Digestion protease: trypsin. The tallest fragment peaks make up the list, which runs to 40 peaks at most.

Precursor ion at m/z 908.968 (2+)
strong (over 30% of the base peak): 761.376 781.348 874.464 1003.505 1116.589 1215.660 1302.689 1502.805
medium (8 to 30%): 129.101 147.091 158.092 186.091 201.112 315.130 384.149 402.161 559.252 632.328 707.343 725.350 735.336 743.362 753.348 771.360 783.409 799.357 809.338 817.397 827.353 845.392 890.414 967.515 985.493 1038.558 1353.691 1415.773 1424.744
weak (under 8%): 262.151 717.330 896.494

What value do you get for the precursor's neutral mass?
Subtract 1.00728 from the m/z and multiply the result by 2: 1815.921 Da.

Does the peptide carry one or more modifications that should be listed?
No modification to report.

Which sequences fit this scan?
NAESLSVLEIEQEISR (confident)

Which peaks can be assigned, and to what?
262.15 (y2), 761.38 (y6), 874.46 (y7), 1003.51 (y8), 1116.59 (y9), 1215.66 (y10), 1302.69 (y11), 1415.77 (y12), 1502.81 (y13), 315.13 (b3), 402.16 (b4), 743.36 (y6-H2O), 985.49 (y8-H2O), 384.15 (b4-H2O), 158.09 (a2)

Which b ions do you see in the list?
b3 and b4.

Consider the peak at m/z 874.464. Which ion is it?
That peak, m/z 874.464, is y7: the last 7 residues (IEQEISR), charge 1+.

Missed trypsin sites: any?
No missed cleavages.